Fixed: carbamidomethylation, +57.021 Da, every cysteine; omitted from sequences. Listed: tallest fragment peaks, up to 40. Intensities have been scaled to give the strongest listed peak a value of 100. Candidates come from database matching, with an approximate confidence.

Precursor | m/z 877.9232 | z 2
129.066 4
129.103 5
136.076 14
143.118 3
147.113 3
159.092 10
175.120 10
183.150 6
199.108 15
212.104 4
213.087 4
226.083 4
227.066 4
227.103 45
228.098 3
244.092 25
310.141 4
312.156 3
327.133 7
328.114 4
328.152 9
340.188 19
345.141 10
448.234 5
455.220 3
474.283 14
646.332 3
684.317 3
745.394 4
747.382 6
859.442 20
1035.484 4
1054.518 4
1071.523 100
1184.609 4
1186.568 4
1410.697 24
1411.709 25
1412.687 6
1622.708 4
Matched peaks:
175.120  y1
474.283  y3
646.332  y5
745.394  y6
859.442  y7
1071.523  y9
1184.609  y10
1410.697  y12
244.092  b2
345.141  b3
684.317  b6
226.083  b2-H2O
227.066  b2-NH3
327.133  b3-H2O
328.114  b3-NH3
199.108  int. TP
213.087  int. PD
227.103  int. PE
310.141  int. ETP-H2O
328.152  int. ETP
340.188  int. PEI
159.092  imm(W)
1411.709  y12 M+1
Leading candidate: NETPEIPDNVGDWLR
Certainty: 0.99
Chemical formula: C76H115N21O27; Mass error: +2.7 ppm; Matched intensity: 82%; Backbone bonds with an ion: 9 of 14; Taxon: Homo sapiens; Observed mass: 1753.832 Da; Residues the ladder does not order: N1-E2, P4-E5, P7-D8, G11-D12, W13-L14

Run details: The sample was sourced from Homo sapiens. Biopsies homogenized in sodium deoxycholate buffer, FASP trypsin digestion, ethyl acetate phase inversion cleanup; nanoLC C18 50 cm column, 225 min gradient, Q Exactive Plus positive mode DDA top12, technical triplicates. Conditions of this sample: material: colon mucosa biopsy (sigmoid); clinical group: healthy control; method: nanoLC C18, Q Exactive Plus, positive DDA, label-free. Note that fragmentation was by HCD.